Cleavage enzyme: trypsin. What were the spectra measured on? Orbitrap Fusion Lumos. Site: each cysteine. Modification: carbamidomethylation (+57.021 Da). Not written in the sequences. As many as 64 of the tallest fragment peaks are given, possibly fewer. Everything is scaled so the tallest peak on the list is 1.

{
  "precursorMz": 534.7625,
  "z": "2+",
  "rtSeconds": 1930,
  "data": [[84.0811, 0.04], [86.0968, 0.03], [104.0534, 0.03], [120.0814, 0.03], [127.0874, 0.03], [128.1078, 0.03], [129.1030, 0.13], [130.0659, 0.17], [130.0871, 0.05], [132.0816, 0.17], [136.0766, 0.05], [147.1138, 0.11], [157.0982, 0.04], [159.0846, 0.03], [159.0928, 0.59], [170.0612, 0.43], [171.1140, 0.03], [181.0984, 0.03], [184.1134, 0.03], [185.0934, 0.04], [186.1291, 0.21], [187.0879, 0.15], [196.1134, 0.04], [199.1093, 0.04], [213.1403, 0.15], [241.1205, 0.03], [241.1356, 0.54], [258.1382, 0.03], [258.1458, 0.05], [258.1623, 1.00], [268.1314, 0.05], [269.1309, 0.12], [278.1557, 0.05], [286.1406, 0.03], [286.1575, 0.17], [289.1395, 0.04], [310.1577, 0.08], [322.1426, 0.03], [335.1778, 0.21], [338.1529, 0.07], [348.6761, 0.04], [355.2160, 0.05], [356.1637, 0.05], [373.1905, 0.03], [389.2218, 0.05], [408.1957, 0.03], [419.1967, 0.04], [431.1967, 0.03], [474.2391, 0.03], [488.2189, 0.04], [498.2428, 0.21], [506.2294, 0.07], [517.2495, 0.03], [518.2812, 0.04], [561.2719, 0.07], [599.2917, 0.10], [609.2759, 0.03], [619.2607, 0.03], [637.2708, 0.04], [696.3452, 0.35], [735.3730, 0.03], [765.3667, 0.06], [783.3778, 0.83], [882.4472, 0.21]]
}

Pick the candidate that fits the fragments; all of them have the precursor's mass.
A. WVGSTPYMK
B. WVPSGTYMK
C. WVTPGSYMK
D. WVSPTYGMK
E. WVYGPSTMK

D, namely WVSPTYGMK.

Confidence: very strong
Assignments: 147.1138 -> y1+ | 278.1557 -> y2+ | 335.1778 -> y3+ | 498.2428 -> y4+ | 599.2917 -> y5+ | 696.3452 -> y6+ | 348.6761 -> y6++ | 783.3778 -> y7+ | 882.4472 -> y8+ | 286.1575 -> b2+ | 373.1905 -> b3+ | 129.1030 -> y1-H2O+ | 130.0871 -> y1-NH3+ | 765.3667 -> y7-H2O+ | 258.1623 -> a2+ | 157.0982 -> internal SP-CO | 171.1140 -> internal PT-CO | 181.0984 -> internal PT-H2O | 185.0934 -> internal SP | 199.1093 -> internal PT | 268.1314 -> internal SPT-H2O | 286.1406 -> internal SPT | 322.1426 -> internal TYG | 419.1967 -> internal PTYG | 84.0811 -> imm. K-NH3 | 104.0534 -> imm. M | 136.0766 -> imm. Y | 159.0928 -> imm. W